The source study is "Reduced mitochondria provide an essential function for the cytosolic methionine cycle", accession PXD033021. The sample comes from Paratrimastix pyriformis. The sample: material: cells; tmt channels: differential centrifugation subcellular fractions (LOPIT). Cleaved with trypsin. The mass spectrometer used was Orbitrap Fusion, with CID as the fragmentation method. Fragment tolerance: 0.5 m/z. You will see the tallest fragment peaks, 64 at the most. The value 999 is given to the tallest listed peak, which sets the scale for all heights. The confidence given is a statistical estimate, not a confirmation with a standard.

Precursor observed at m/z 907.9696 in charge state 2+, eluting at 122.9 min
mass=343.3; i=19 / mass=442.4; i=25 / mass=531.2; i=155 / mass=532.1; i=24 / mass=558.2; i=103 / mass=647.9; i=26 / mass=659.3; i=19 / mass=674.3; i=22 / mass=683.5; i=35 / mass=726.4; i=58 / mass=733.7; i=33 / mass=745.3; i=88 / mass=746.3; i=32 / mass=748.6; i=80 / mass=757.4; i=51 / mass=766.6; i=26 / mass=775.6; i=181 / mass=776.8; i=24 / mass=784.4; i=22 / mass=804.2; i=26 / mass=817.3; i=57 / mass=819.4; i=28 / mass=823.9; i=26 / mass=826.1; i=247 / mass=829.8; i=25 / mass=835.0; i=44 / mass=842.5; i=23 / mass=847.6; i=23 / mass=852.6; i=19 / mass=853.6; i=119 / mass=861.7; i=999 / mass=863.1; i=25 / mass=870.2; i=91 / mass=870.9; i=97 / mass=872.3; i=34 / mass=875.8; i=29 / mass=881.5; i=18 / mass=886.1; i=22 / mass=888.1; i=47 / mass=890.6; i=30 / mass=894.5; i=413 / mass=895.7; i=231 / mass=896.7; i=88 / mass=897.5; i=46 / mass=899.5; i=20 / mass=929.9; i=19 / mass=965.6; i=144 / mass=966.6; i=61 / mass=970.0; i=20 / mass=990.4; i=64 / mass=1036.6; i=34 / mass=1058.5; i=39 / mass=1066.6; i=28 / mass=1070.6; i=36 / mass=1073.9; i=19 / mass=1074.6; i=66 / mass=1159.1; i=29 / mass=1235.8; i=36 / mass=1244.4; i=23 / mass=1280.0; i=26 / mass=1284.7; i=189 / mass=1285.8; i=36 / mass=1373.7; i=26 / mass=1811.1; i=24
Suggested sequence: (+229.16)-LVWEPTDVDPVC(+57.02)R
ID confidence: 90%
Monoisotopic mass: 1813.9236 Da
Backbone bonds with an ion: 5 of 12
Protein: Protein kinase domain-containing protein (PAPYR_5306, A0ABQ8UN91)
Protein's organism: Paratrimastix pyriformis
Neutral mass: 1813.925 Da
Labelled peaks: 531.2 [y4], 745.3 [y6], 1058.5 [y9], 1373.7 [y11], 343.3 [b1], 442.4 [b2], 757.4 [b4], 1070.6 [b7], 1284.7 [b9], 842.5 [y7-H2O], 532.1 [y4 13C], 746.3 [y6 13C], 1285.8 [b9 13C]